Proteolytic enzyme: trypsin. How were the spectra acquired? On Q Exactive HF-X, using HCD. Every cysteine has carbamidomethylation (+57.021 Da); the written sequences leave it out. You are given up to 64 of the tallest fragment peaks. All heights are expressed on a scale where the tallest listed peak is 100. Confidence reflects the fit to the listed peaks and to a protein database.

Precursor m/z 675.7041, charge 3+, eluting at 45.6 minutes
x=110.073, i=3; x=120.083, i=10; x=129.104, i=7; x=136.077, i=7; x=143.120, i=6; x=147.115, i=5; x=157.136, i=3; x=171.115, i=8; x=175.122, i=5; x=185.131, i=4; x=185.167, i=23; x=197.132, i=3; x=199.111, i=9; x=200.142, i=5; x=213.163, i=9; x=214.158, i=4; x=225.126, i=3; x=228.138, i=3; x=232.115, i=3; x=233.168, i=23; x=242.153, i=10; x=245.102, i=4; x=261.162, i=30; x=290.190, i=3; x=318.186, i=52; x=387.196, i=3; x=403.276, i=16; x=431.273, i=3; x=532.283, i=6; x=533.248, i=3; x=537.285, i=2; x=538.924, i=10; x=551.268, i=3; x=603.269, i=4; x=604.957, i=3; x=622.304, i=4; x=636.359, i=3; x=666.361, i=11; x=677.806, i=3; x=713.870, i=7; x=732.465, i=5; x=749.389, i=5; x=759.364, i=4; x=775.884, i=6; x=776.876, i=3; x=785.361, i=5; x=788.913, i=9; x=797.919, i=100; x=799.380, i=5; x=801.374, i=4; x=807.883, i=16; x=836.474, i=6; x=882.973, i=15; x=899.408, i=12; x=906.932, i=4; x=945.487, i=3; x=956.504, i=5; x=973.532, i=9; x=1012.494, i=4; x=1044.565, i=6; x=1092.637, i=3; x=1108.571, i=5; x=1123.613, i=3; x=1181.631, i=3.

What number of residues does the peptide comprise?
19 amino acid residues.

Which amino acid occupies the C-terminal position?
Arginine (R)

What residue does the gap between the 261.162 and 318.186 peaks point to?
The gap amounts to 57.024; the matching residue is glycine (G) at residue mass 57.021.

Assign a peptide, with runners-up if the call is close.
IFGIPASGTHAHSLVQAYR - very strong, 99%

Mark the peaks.
175.122 -> y1 +R, 537.285 -> y4 +QAY, 636.359 -> y5 +V, 836.474 -> y7 +SL, 973.532 -> y8 +H, 1044.565 -> y9 +A, 1181.631 -> y10 +H, 713.870 -> y13++ +SGT, 749.389 -> y14++ +A, 797.919 -> y15++ +P, 882.973 -> y17++ +GI, 956.504 -> y18++ +F, 261.162 -> b2 +IF, 318.186 -> b3 +G, 431.273 -> b4 +I, 788.913 -> y15-H2O++, 233.168 -> a2, 290.190 -> a3, 403.276 -> a4, 143.120 -> internal-GI-CO, 171.115 -> internal-GI, 185.167 -> internal-LV-CO, 200.142 -> internal-VQ-CO, 213.163 -> internal-LV, 228.138 -> internal-VQ, 551.268 -> internal-PASGTH, 110.073 -> imm H, 120.083 -> imm F, 136.077 -> imm Y

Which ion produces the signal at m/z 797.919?
The identity of the m/z 797.919 peak is y15++: the last 15 residues (PASGTHAHSLVQAYR), charge 2+.

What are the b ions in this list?
b2, b3 and b4.